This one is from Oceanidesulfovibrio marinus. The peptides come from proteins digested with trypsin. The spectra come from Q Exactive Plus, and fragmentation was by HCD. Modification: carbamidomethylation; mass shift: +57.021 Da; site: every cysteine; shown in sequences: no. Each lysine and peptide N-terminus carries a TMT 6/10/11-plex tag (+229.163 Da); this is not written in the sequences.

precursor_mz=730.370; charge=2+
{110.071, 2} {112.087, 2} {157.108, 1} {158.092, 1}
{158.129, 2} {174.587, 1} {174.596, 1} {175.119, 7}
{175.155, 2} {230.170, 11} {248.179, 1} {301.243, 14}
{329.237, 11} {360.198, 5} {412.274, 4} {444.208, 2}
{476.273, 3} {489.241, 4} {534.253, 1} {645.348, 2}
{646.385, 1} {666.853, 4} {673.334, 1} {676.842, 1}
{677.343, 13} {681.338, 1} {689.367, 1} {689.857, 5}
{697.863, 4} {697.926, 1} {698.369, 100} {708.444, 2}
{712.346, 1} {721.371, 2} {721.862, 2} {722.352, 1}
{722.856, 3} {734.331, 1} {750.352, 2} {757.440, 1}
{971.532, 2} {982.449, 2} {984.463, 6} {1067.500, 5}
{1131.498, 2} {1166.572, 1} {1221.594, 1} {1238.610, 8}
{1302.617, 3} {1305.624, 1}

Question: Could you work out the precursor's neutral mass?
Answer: From (m/z − 1.00728) × 2 we get 1458.725 Da.

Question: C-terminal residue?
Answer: Arginine, written R.

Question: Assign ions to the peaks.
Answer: y1 = 175.119, y3 = 360.198, y4 = 489.241, y6 = 750.352, y7^2+ = 444.208, y8 = 984.463, y9 = 1131.498, b1 = 329.237, b2 = 476.273, y1-H2O = 157.108, y1-NH3 = 158.092, y9-CH4SO = 1067.500, b2-CH4SO = 412.274, b4-CH4SO = 646.385, a1 = 301.243, precursor-CH4SO^2+ = 698.369, precursor-NH3^2+ = 721.862, immonium H = 110.071, immonium R-NH3 = 112.087, cleaved tag = 230.170

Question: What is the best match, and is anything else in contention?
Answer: VM(ox)PHFNEANR, 0.99